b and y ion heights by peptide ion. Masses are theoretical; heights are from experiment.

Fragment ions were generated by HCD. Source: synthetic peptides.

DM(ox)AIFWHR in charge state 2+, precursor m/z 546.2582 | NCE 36
175.119 39 y1
263.070 71 b2
312.178 21 y2
323.166 3 y4 2+
334.107 49 b3
379.708 2 y5 2+
415.227 1 y6 2+
447.191 3 b4
488.745 1 y7 2+
498.257 35 y3
594.259 1 b5
645.326 100 y4
758.410 44 y5
829.447 72 y6

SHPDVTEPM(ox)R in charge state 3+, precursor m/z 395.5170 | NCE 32
175.119 39 y1
210.107 30 y3 2+
219.093 2 b4 2+
225.098 100 b2
322.151 11 b3
322.154 11 y2
419.207 90 y3
437.178 53 b4
536.246 28 b5
548.250 10 y4
549.256 2 y9 2+
637.294 5 b6
649.297 4 y5

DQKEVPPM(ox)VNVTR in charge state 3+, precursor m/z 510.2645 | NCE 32
175.119 26 y1
244.093 16 b2
276.167 12 y2
300.653 2 b5 2+
349.179 25 b6 2+
372.188 9 b3
375.235 15 y3
397.706 20 b7 2+
416.721 34 y7 2+
465.247 91 y8 2+
471.223 11 b8 2+
489.278 82 y4
501.230 36 b4
588.346 100 y5
600.299 71 b5
643.350 4 y11 2+
697.352 15 b6
735.382 19 y6
794.404 11 b7
832.435 38 y7
929.487 5 y8
941.440 5 b8

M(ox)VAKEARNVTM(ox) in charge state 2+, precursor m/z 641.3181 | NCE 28
166.053 100 y1
247.111 61 b2
267.101 69 y2
318.148 92 b3
482.748 23 y8 2+
508.271 39 b9 2+
518.266 87 y9 2+
558.795 97 b10 2+
707.350 38 y6
836.393 79 y7
964.488 59 y8
1015.535 30 b9
1035.525 83 y9
1116.583 22 b10

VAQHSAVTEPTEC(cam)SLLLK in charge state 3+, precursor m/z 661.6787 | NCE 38
147.113 68 y1
171.113 55 b2
187.144 5 y3 2+
260.197 52 y2
299.171 10 b3
373.281 37 y3
436.230 36 b4
462.233 10 b9 2+
486.365 10 y4
523.262 60 b5
530.789 43 y9 2+
573.397 27 y5
594.299 100 b6
595.310 21 y10 2+
693.368 68 b7
733.428 46 y6
794.416 9 b8
862.470 48 y7
923.458 35 b9
963.518 77 y8
1060.571 65 y9

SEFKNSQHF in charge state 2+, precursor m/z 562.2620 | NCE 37
166.086 14 y1
217.082 95 b2
303.145 100 y2
364.150 7 b3
380.690 25 y6 2+
431.204 4 y3
454.225 8 y7 2+
479.723 9 b8 2+
518.236 21 y4
606.288 16 b5
632.279 62 y5
693.320 8 b6
760.374 54 y6
821.379 13 b7
907.442 39 y7

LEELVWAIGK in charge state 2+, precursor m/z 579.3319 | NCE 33
147.113 9 y1
204.134 34 y2
243.134 100 b2
287.671 1 y5 2+
317.218 27 y3
337.205 2 y6 2+
372.177 42 b3
388.255 34 y4
485.261 9 b4
574.335 61 y5
584.329 2 b5
673.403 42 y6
770.408 1 b6
786.487 29 y7
841.445 4 b7
915.530 73 y8
954.529 1 b8
1044.572 21 y9

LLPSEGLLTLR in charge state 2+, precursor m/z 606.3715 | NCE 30
175.119 2 y1
227.175 7 b2
288.203 1 y2
389.251 3 y3
444.761 1 y8 2+
493.287 100 y9 2+
502.335 7 y4
540.303 1 b5
549.830 2 y10 2+
597.324 1 b6
615.419 2 y5
672.440 11 y6
710.408 1 b7
801.483 13 y7
888.515 18 y8
985.568 32 y9
1098.652 1 y10